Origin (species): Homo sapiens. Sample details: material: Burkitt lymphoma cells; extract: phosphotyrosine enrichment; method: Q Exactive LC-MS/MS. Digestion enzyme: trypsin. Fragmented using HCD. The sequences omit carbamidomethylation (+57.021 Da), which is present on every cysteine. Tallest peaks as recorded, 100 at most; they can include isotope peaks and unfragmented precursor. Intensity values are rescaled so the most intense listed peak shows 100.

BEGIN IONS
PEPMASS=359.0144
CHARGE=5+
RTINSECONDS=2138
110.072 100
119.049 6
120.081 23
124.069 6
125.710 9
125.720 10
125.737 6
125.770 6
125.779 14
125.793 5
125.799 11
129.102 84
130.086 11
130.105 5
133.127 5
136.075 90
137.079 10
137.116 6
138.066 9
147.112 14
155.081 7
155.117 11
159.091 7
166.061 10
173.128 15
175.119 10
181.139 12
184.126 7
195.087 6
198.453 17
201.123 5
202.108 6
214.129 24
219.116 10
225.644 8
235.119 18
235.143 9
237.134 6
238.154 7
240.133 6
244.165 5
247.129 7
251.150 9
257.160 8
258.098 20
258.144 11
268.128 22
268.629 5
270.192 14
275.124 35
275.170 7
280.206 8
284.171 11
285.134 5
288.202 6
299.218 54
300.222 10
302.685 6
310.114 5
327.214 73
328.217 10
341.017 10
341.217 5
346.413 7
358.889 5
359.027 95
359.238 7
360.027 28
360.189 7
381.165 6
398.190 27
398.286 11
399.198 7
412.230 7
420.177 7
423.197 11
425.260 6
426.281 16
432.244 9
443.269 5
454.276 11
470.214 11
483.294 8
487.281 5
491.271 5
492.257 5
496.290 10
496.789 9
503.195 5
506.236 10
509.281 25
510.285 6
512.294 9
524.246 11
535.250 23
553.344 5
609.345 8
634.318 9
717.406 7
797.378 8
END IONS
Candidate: RGLVM[+15.9949]VKPGSIKPHQK 0.99
Theoretical neutral mass: 1790.0349 Da | Intensity explained: 37% | Cleavages seen: 8 of 15 | Protein: Elongation factor Tu, mitochondrial (TUFM, P49411) | Location: 339-354 | Neutral mass: 1790.036 Da | Order taken from the database: R1-G2, M5-K7, P8-K12
Fragment annotation:
- 110.07: imm H
- 129.10: y1-H2O
- 130.09: y1-NH3
- 130.11: y1-H2O 13C
- 147.11: y1
- 214.13: b2
- 257.16: y2-H2O
- 258.14: y2-NH3
- 275.17: y2
- 299.22: a3
- 300.22: a3 13C
- 327.21: b3
- 328.22: b3 13C
- 398.29: a4
- 412.23: y3
- 426.28: b4
- 483.29: int PGSIK
- 487.28: y9-H2O^2+
- 491.27: y4-H2O
- 492.26: y4-NH3
- 496.29: y9^2+
- 496.79: y9^2+ 13C
- 509.28: y4
- 510.29: y4 13C
- 512.29: b10-H2O^2+